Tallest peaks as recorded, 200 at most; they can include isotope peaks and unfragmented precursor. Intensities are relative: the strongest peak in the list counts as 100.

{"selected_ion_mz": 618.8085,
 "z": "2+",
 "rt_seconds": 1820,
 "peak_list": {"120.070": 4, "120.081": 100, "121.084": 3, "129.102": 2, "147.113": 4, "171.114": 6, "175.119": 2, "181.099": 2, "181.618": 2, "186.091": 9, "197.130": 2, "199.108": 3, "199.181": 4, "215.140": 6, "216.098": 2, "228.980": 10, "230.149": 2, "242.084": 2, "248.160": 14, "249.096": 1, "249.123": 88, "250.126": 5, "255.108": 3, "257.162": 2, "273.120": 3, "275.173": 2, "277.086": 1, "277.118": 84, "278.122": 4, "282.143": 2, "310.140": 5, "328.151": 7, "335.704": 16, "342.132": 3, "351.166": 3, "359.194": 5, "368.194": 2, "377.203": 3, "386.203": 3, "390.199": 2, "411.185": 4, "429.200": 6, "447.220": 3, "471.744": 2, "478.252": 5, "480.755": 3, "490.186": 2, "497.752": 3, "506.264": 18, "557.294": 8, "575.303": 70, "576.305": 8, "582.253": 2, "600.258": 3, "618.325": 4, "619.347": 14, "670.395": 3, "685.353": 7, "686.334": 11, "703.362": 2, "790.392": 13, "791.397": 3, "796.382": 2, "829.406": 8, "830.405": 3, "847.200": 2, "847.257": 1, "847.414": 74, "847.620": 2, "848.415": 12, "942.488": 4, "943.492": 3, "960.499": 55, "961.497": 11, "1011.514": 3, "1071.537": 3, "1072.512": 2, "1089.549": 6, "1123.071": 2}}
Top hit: FEIGSQPTETK
Estimated probability: 99%
Modified residues: none; Bond coverage: 10 of 10
Annotated peaks: imm. F = 120.081, a2 = 249.123, b2 = 277.118, y8 = 847.414, y5 = 575.303, y9 = 960.499, y2 = 248.160, y7 = 790.392, y8 M+1 = 848.415, y9 M+1 = 961.497, y6-NH3 = 686.334, y5 M+1 = 576.305, y5-H2O = 557.294, y8-H2O = 829.406, int. PTE = 328.151, y6-H2O = 685.353, int. IG = 171.114, y10 = 1089.549, int. PTET = 429.200, y4 = 478.252, a2 M+1 = 250.126, y3-H2O = 359.194, int. PTE-H2O = 310.140, b2 M+1 = 278.122, y9-H2O = 942.488, y1 = 147.113, int. GSQ-H2O = 255.108, y10-H2O = 1071.537, y7 M+1 = 791.397, imm. F M+1 = 121.084, int. IGSQ = 386.203, y3 = 377.203, y9^2 = 480.755, y9-H2O M+1 = 943.492, y8-H2O M+1 = 830.405, int. PT = 199.108, b4 = 447.220, int. GSQ = 273.120, y6 = 703.362, y1-H2O = 129.102, y2-H2O = 230.149, int. PT-H2O = 181.099, int. SQ = 216.098, b3 = 390.199, y9-H2O^2 = 471.744

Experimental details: Sample conditions: organism: Metallosphaera javensis; material: whole cells; treatment: none (host monoculture). Proteolytic enzyme: trypsin. Data were collected with HCD fragmentation on Orbitrap Exploris 480.